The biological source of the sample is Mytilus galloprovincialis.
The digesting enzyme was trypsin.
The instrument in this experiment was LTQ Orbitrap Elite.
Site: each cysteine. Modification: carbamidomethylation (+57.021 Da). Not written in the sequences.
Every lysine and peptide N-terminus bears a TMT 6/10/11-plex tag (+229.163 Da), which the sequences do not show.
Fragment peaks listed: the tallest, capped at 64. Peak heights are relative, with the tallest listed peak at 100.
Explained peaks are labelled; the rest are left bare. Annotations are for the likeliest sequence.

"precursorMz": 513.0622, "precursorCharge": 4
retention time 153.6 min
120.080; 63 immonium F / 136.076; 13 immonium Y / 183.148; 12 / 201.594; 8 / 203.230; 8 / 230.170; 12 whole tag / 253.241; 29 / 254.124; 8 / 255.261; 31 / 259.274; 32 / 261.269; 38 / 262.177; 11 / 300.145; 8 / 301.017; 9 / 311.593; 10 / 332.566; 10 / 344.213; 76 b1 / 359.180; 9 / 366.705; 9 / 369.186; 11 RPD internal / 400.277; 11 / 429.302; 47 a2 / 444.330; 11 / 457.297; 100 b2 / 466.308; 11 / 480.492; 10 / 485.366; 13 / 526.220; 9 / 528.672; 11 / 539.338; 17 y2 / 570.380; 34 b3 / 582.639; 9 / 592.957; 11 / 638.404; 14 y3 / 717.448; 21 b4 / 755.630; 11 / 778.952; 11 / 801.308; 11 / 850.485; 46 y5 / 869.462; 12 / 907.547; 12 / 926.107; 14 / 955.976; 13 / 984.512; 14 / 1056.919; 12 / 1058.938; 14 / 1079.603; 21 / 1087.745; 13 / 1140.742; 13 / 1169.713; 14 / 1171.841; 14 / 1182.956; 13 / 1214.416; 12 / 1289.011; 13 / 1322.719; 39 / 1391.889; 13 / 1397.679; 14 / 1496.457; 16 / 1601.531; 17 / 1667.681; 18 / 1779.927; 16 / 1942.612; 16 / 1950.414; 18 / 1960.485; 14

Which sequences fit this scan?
{"NILFVINRPDVYK": "confident, 99%"}

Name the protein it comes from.
Nascent polypeptide-associated complex subunit alpha (MGAL_10B088877, A0A8B6F9Y3), residues 96 to 108; the same sequence is also encoded elsewhere (other genes: 1).

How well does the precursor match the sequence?
m/z calculated: 513.0620. Resulting error: +0.4 ppm.